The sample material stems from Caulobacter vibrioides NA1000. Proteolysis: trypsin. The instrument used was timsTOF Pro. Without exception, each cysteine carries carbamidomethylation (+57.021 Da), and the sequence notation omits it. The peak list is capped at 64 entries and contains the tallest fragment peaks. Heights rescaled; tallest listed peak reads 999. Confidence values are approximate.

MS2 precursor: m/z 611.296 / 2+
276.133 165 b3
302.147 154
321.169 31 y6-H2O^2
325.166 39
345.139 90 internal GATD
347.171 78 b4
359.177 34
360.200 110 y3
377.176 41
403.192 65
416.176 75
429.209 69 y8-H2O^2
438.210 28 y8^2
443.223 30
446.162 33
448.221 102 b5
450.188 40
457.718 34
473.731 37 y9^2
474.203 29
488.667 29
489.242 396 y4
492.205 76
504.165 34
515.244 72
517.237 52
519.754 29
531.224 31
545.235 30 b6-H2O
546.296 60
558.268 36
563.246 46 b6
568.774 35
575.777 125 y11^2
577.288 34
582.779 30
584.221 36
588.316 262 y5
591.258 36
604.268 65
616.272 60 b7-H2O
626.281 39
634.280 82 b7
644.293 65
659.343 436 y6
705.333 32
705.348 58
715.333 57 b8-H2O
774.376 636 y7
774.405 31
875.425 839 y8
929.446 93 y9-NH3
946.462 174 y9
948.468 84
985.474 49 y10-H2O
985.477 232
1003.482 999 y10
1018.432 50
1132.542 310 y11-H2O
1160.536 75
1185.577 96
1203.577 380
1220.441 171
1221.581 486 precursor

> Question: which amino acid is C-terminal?
R (arginine).

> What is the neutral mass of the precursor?
With 1.00728 as the proton mass, (m/z − 1.00728) × 2 = 1220.577 Da.

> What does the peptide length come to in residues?
The peptide has 12 residues.

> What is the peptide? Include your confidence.
AFGATDAVEQGR [99%]

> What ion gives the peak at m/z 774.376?
At m/z 774.376 the ion is y7, which denotes the last 7 residues (DAVEQGR), charge 1+.

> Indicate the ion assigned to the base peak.
Ion: y10. m/z: 1003.482. Corresponds to the last 10 residues (GATDAVEQGR), charge 1+.

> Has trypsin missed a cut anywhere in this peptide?
Missed cleavages: none.

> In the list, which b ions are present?
b3, b4, b5, b6 and b7.